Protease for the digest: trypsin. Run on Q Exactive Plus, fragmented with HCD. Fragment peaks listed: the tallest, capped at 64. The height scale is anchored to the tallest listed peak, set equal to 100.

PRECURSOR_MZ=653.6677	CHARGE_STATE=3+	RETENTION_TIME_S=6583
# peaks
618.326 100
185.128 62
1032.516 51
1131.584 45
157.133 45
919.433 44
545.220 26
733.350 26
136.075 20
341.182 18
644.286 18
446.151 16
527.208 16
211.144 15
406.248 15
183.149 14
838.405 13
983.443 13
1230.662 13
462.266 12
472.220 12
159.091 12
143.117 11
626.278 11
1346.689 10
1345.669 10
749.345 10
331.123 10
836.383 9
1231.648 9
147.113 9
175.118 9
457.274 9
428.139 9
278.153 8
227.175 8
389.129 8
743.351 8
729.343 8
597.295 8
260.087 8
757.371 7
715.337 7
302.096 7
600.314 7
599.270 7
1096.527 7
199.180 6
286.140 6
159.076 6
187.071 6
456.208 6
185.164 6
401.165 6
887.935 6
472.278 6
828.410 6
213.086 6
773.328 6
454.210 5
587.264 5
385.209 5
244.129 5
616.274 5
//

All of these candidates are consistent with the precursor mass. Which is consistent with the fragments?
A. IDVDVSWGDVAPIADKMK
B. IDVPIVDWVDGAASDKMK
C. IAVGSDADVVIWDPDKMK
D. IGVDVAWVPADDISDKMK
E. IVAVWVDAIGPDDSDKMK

Pick C, IAVGSDADVVIWDPDKMK. The counts of b and y ions that match are 3 for A, 3 for B, 15 for C, 4 for D and 4 for E.

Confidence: confident, 99%
Annotated peaks:
  147.11 y1
  157.13 a2
  159.08 DA-CO internal
  159.09 imm W
  185.13 b2
  187.07 DA internal
  213.09 DP internal
  244.13 DK internal
  260.09 GSD internal
  278.15 y2
  286.14 ADV internal
  302.10 DAD internal
  331.12 GSDA internal
  341.18 PDK internal
  385.21 ADVV internal
  389.13 SDAD internal
  401.17 DADV internal
  406.25 y3
  456.21 DPDK internal
  472.22 PDKM internal
  600.31 y5-H2O
  618.33 y5
  715.34 y6-H2O
  729.34 b8
  733.35 y6
  757.37 y13-H2O^2
  828.41 b9
  838.41 y15^2
  887.94 y16^2
  919.43 y7
  1032.52 y8
  1131.58 y9
  1230.66 y10
  1345.67 y11